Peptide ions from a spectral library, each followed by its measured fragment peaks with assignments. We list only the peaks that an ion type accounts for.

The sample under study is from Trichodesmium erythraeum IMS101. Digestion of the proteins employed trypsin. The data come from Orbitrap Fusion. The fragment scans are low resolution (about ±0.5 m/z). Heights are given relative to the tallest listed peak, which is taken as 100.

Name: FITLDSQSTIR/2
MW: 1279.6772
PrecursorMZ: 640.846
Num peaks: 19
175.11 22 y1+
233.10 65 a2+
243.04 7 b2-H2O+
261.05 20 b2+
344.10 11 b3-H2O+
362.11 9 b3+
476.17 6 y4+
573.22 12 b5-NH3+
604.24 7 y5+
691.32 59 y6+
692.25 13 y6+ isotope
806.31 71 y7+
807.31 23 y7+ isotope
919.38 31 y8+
920.40 7 y8+ isotope
976.43 10 b9-NH3+
1002.42 11 y9-H2O+
1020.43 100 y9+
1133.49 5 y10+
Posterior probability: 99%

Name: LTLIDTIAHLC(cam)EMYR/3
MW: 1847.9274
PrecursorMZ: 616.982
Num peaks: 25
175.06 24 y1+
187.07 40 a2+
197.10 47 b2-H2O+
215.06 39 b2+
300.04 16 a3+ or y4++
310.13 27 b3-H2O+
469.16 23 y3+
504.70 39 y7++
540.16 31 y8++
580.22 13 y4-H2O+
598.14 25 y4+
647.80 20 y10++
704.73 43 y11++
758.28 41 y5+
761.76 33 y12++
817.72 22 y13++
868.31 16 y14++
871.22 63 y6+
872.27 33 y6+ isotope
1008.30 88 y7+
1009.34 47 y7+ isotope
1079.37 100 y8+
1080.40 75 y8+ isotope
1192.57 15 y9+
1408.61 19 y11+
Posterior probability: 99%

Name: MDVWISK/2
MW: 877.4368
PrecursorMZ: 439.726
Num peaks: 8
147.09 59 y1+
159.00 100 imm W
219.03 35 a2+
234.14 88 y2+
247.05 33 b2+
347.18 72 y3+
533.19 46 y4+
632.26 33 y5+
Posterior probability: 99%

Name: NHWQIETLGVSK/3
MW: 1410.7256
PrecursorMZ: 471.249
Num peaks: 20
146.96 15 y1+
216.09 16 y2-H2O+
234.10 67 y2+
252.01 70 b2+
333.12 17 y3+
390.19 66 y4+
391.15 12 y4+ isotope
438.14 89 b3+
439.15 24 b3+ isotope
455.11 25 b7++
503.24 28 y5+
538.19 13 a4+
566.16 100 b4+
567.18 25 b4+ isotope
604.27 52 y6+
605.30 20 y6+ isotope
662.22 14 b5-NH3+
679.20 16 b5+
733.27 21 y7+
891.30 11 b7-H2O+
Posterior probability: 99%